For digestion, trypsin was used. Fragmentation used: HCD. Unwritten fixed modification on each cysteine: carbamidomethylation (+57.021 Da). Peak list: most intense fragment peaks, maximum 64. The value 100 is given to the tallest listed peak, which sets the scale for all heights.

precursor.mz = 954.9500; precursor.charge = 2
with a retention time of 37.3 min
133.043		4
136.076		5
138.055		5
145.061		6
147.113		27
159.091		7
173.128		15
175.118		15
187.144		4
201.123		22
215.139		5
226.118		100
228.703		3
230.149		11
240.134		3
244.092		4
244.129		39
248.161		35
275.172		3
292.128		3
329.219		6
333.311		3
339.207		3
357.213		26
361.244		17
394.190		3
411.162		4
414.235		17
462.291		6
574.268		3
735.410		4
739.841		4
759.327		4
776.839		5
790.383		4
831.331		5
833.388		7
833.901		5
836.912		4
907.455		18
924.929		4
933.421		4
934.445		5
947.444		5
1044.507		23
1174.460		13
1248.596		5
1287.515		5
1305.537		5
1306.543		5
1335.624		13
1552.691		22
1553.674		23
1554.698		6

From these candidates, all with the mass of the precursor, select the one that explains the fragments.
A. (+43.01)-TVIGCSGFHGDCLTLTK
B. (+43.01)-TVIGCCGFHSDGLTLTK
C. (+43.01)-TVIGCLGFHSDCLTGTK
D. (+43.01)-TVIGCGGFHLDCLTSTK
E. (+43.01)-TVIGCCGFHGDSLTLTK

A. Matched b and y ions stand at 17 for A, 13 for B, 11 for C, 11 for D and 13 for E.

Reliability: 99%
Ions assigned: 147.113: y1 | 248.161: y2 | 361.244: y3 | 462.291: y4 | 735.410: y6 | 907.455: y8 | 1044.507: y9 | 1248.596: y11 | 1335.624: y12 | 1552.691: y14 | 776.839: y14^2 | 833.388: y15^2 | 145.061: b1 | 244.129: b2 | 357.213: b3 | 414.235: b4 | 574.268: b5 | 230.149: y2-H2O | 226.118: b2-H2O | 339.207: b3-H2O | 329.219: a3 | 187.144: int(LT-CO) | 215.139: int(LT) | 292.128: int(SGF) | 133.043: Imm-C(cam)